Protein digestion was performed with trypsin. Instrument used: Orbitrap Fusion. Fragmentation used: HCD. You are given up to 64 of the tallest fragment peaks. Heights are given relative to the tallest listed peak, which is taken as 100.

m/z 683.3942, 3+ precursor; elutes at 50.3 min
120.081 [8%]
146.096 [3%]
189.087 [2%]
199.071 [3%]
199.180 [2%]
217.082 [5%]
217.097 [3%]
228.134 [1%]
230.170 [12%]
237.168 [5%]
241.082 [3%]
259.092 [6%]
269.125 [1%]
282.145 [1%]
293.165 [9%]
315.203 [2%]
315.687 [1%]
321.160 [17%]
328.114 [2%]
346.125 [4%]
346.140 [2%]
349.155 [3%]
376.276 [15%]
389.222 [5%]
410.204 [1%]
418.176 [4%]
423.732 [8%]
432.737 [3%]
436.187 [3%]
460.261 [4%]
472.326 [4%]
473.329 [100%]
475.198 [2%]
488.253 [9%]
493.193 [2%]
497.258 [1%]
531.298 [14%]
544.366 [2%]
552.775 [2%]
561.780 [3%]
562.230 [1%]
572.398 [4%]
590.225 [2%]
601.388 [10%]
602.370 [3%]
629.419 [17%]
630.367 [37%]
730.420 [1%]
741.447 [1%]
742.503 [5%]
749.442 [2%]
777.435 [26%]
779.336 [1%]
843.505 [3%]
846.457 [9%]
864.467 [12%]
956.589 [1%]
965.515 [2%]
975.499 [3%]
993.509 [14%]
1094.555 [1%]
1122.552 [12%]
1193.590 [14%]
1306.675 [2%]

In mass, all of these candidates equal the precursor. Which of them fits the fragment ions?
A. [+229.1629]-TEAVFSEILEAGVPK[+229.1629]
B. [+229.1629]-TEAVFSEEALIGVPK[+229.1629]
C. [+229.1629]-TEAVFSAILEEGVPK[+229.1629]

Selected: B, [+229.1629]-TEAVFSEEALIGVPK[+229.1629]. b and y ions matched in the spectrum: 11 for A, 15 for B and 10 for C.

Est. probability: 0.99
What each peak is:
473.329: y2
630.367: b4
777.435: b5
629.419: y4
376.276: y1
1193.590: b9
531.298: b3
993.509: b7
1122.552: b8
230.170: cleaved tag
864.467: b6
846.457: b6-18
120.081: imm F
259.092: internal EE
742.503: y5
237.168: y2^2
217.082: internal SE
346.125: internal SEE
460.261: b2
572.398: y3
199.071: internal SE-18
241.082: internal EE-18
602.370: a4
975.499: b7-18
328.114: internal SEE-18
1306.675: b10
189.087: internal SE-28
493.193: internal FSEE
749.442: a5
965.515: a7
1094.555: a8